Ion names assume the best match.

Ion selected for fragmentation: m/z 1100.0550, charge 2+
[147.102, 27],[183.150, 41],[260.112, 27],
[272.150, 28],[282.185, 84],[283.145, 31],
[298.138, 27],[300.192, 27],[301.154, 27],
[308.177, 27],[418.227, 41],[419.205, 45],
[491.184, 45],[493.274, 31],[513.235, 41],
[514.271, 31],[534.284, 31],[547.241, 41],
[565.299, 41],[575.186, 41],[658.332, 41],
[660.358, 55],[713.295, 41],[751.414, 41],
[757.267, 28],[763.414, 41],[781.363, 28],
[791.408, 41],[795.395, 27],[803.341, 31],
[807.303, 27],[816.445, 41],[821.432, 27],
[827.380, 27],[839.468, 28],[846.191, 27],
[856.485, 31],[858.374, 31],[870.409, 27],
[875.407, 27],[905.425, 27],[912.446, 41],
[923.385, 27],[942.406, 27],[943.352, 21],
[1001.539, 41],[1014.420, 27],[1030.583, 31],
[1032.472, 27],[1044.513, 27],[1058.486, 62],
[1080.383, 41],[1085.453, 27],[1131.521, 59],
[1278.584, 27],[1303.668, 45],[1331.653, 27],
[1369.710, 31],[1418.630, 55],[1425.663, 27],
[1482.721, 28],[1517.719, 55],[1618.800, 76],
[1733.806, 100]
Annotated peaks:
418.23,y4
660.36,y6
1517.72,y15
1618.80,y16
1733.81,y17
282.19,b3
183.15,a2
Best candidate: LPALADTVDGDTADAILEEAAK
Match confidence: strong
Mods: none
Monoisotopic mass: 2198.0954 Da
Precursor error: +0.0 ppm
Matched intensity: 19%
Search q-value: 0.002
Residues whose order the peaks leave open: L1-A3, L4-A5, V8-I16, L17-E18, E19-K22

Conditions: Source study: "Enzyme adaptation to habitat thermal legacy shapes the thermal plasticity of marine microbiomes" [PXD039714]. Sample conditions: organism: marine sediment microbial community; material: marine sediment proteome. Proteins were proteolysed with trypsin. Instrument = TripleTOF 5600.